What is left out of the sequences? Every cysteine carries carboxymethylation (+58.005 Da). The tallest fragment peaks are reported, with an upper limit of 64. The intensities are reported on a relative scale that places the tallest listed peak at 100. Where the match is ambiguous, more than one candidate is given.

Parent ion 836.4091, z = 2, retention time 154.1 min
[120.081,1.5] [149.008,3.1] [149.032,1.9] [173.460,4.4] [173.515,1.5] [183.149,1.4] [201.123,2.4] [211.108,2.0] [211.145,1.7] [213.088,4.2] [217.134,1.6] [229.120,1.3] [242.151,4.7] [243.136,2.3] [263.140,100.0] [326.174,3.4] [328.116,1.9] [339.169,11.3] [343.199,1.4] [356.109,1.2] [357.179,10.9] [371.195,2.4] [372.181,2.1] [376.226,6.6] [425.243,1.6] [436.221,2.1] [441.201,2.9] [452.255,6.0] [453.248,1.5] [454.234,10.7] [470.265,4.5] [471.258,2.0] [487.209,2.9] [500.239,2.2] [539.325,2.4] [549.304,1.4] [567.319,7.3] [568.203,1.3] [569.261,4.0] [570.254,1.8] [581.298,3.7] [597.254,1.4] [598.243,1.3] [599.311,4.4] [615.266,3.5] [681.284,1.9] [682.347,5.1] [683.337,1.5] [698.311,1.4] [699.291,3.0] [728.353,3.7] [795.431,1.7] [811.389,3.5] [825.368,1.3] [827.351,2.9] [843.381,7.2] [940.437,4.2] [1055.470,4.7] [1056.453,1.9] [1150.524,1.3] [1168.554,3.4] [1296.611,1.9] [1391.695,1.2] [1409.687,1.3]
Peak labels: y2 263.140 | y3 376.226 | b2 229.120 | b3 357.179 | b4 470.265 | b5 599.311 | b6 728.353 | b7 843.381 | b8 940.437 | b9 1055.470 | b10 1168.554 | b11 1296.611 | b12 1409.687 | b2-H2O 211.108 | b3-H2O 339.169 | b4-H2O 452.255 | b5-H2O 581.298 | b7-H2O 825.368 | b10-H2O 1150.524 | b12-H2O 1391.695 | a2 201.123 | int. LP 211.145 | int. DP 213.088 | int. QL 242.151 | int. LE 243.136 | int. PDL 326.174 | int. DPD 328.116 | int. QLE 371.195 | int. LEE 372.181 | int. DPDL 441.201 | int. PDLQ 454.234 | int. LEED 487.209 | int. QLEE 500.239 | int. PDLQL 567.319 | imm. F 120.081
Peptide: EVQLEEDPDLQLPF (0.99)
PTMs: none
Chemical formula: C75H114N16O27
Mass error: -0.2 ppm
Cleavages seen: 11 of 13
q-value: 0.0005
From protein: Afadin (AFDN, P55196)
Protein's organism: Homo sapiens
Neutral mass: 1670.804 Da

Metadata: Species: Homo sapiens. Experimental condition: material: immortalized podocytes, streptavidin pulldown; treatment: BioID bait Rac1; genotype: nucleotide-free mutant. Enzyme used for proteolysis: trypsin. Data were collected on Orbitrap Fusion.